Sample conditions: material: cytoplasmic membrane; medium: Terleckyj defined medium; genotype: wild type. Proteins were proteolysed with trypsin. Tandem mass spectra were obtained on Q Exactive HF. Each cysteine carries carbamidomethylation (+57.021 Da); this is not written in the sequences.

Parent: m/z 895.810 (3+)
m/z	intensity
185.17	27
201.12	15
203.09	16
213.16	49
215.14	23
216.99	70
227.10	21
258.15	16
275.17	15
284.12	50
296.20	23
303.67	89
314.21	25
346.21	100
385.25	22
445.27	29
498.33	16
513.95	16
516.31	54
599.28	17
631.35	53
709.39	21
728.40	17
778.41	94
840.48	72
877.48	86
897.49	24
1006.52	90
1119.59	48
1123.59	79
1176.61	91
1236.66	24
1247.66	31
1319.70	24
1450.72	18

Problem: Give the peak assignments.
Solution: y2 275.17; y3 346.21; y4 445.27; y5 516.31; y6 631.35; y7 778.41; y8 877.48; y9 1006.52; y10 1119.59; y11 1176.61; y12 1247.66; b2 213.16; b3 314.21; b5 498.33; b9 840.48; b10 897.49; b12 1123.59; b13 1236.66; y2-NH3 258.15; b3-H2O 296.20; b8-H2O 709.39; a2 185.17; internal VT 201.12; internal TL 215.14; internal PE 227.10; internal GPE 284.12; internal VTLA 385.25

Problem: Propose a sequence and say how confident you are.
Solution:
1. IVTLAGDGIGPEIMAAGLEVFDAVAQK, 99%

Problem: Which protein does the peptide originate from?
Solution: 3-isopropylmalate dehydrogenase (leuB, Q8DTG3), residues 4 to 30.

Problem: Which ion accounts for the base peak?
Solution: The peak at m/z 346.21 comes from y3, that is, the last 3 residues (AQK), charge 1+.

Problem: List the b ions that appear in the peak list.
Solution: b2, b3, b5, b9, b10, b12 and b13.

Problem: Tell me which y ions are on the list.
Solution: y2, y3, y4, y5, y6, y7, y8, y9, y10, y11 and y12.